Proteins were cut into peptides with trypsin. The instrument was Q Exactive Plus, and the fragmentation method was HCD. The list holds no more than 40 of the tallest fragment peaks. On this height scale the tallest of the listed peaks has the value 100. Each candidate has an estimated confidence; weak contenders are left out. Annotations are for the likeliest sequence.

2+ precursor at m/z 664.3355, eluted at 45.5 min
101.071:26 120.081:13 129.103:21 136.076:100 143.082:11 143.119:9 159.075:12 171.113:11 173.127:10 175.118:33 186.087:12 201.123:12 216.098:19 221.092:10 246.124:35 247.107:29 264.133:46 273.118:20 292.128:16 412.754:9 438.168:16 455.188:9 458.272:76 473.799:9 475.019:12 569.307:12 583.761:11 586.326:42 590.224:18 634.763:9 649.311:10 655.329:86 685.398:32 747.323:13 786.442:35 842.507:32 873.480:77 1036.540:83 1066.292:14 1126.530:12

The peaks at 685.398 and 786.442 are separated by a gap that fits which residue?
Difference 101.044, in line with threonine (T) (residue mass 101.048).

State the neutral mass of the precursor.
Result 1326.656 Da; calc: (m/z − 1.00728) × 2.

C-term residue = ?
Arginine, R.

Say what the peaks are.
immonium Y 136.08 | p-H2O^2+ 655.33 | y9 1036.54 | y8 873.48 | y4 458.27 | a2 264.13 | y5 586.33 | y7 786.44 | y1 175.12 | y6 685.40 | a1 101.07 | b2 292.13 | b3-NH3 438.17 | internal TV 201.12 | y5-NH3 569.31 | internal TV-CO 173.13 | b3 455.19

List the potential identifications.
{"QYYSTVQPSVR": 0.99}

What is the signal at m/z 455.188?
m/z 455.188 corresponds to b3, i.e. the first 3 residues (QYY), charge 1+.

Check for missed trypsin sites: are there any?
Zero missed sites.

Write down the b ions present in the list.
b2 and b3.